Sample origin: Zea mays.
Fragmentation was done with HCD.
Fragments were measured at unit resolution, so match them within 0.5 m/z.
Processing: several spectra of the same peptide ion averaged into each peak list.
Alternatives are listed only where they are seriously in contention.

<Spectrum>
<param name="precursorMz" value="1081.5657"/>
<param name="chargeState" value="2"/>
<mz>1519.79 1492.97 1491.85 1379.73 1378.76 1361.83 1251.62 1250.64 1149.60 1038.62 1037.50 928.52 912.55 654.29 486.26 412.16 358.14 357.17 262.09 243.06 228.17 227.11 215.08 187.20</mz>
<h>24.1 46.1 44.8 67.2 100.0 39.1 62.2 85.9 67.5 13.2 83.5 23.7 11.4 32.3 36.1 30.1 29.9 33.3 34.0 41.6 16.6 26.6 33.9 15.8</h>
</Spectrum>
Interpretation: WGIEGQIQTLSPAGTLTFSR (prob. 0.90)
Modified residues: none; Chemical formula: C97H152N26O30; Matched intensity: 65%; Bond coverage: 7 of 19
Peak labels:
227.11 b2-NH3+
262.09 y2+
357.17 b3+
486.26 b4+
654.29 b6-NH3+
912.55 b8+
1149.60 y11+
1250.64 y12+
1251.62 y12+ isotope
1378.76 y13+
1379.73 y13+ isotope
1491.85 y14+
1492.97 y14+ isotope